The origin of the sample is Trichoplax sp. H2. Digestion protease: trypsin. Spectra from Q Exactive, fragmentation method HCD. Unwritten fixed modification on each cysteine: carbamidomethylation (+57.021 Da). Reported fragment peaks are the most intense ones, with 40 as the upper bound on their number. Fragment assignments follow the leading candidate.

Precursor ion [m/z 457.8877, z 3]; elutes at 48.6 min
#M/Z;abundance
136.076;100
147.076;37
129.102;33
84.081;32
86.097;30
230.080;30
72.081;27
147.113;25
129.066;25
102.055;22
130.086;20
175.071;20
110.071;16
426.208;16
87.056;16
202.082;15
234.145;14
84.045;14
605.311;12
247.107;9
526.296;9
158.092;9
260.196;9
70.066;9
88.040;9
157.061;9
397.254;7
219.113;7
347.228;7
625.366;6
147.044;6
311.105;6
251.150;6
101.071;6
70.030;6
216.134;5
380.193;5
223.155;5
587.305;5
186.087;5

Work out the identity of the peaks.
  147.113 y(1)
  260.196 y(2)
  397.254 y(3)
  526.296 y(4)
  625.366 y(5)
  175.071 b(2)
  129.102 y(1)-H2O
  130.086 y(1)-NH3
  157.061 b(2)-H2O
  147.076 a(2)
  380.193 int EHI
  72.081 Imm-V
  84.045 Imm-E-H2O
  84.081 Imm-K-NH3
  86.097 Imm-L/I
  87.056 Imm-N
  88.040 Imm-D
  102.055 Imm-E
  110.071 Imm-H

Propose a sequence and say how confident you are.
SSSNADNAVEHIK
Estimated confidence: high, 99%

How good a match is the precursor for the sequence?
Error -1.0 ppm vs. calculated m/z 457.8882.